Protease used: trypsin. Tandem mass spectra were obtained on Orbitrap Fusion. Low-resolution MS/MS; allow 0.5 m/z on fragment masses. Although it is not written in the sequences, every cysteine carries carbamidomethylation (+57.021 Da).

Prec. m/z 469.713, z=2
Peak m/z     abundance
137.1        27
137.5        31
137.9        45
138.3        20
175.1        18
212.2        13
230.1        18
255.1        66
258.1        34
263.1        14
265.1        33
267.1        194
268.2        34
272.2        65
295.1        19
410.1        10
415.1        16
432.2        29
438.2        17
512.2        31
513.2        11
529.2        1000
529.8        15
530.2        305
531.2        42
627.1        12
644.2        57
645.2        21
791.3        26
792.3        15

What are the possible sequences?
- FFDPCPR [99%]

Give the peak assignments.
175.1 y1; 255.1 y2-NH3; 265.1 y4 2+; 267.1 a2; 272.2 y2; 295.1 b2; 410.1 b3; 432.2 y3; 512.2 y4-NH3; 513.2 y4-NH3 13C; 529.2 y4; 644.2 y5; 645.2 y5 13C; 791.3 y6; 792.3 y6 13C

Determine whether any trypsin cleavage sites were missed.
Missed cleavages: none.

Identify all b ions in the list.
b2 and b3.

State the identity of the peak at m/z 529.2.
At m/z 529.2: y4, corresponding to the last 4 residues (PCPR), charge 1+.